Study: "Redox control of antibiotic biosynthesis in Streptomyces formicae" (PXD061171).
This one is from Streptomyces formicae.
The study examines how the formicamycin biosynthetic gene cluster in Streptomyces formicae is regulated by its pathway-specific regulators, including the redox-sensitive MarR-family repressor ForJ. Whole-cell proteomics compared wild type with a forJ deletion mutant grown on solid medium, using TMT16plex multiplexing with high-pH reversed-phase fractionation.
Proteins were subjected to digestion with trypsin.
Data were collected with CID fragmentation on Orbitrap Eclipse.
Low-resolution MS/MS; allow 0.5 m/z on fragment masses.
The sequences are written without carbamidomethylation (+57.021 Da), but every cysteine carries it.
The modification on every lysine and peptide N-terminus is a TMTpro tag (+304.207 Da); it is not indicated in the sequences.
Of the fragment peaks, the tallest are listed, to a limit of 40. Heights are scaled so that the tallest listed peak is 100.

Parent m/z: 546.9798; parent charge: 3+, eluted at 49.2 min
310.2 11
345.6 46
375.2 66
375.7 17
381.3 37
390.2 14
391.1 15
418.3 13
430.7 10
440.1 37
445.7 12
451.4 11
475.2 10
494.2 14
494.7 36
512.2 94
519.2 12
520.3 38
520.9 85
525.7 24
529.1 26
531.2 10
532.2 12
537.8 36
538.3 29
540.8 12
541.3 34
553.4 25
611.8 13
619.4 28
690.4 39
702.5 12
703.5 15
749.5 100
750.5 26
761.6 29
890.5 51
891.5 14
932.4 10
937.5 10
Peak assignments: 375.2 (y7^2), 440.1 (y4 or y8^2), 445.7 (b6^2), 475.2 (y9^2), 494.7 (b7^2), 520.3 (b2), 541.3 (precursor-H2O^3), 553.4 (y5), 619.4 (b3), 690.4 (b4), 749.5 (y7), 750.5 (y7 iso1), 761.6 (b5), 890.5 (b6), 891.5 (b6 iso1)
Peptide candidates:
1. QSVAAEPVIGAHR, 99%
PTMs: only the fixed ones | Precursor error: +0.1 ppm | Explained intensity: 48% | Precursor neutral mass: 1637.918 Da | Order not fixed by the main ion series: Q1-S2, I9-R13